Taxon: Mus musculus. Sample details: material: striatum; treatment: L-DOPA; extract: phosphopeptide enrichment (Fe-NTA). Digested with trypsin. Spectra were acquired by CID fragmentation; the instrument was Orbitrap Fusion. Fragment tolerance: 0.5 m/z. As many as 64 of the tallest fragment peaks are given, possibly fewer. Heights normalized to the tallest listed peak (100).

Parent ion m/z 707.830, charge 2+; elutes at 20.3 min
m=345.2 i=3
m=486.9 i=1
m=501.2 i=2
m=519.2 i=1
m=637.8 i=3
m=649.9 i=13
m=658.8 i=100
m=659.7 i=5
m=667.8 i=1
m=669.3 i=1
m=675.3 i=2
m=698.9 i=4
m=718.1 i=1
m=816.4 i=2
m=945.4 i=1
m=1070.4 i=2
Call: [+229.1629]-DSLRDES[+79.9663]QR
Conf.: likely
Lower-ranked matches: [+229.1629]-DS[+79.9663]LRDESQR - long shot
Same sequence; the site is what is uncertain.
Source protein: Coiled-coil domain-containing protein 43 (Ccdc43, Q9CR29)
Location: 180-188
Species: Mus musculus
Neutral mass: 1413.645 Da
Peak assignments under the best match:
  658.8 prec-98^2
  698.9 prec-18^2
  345.2 b1
  816.4 b5
  501.2 y4-98
  945.4 b6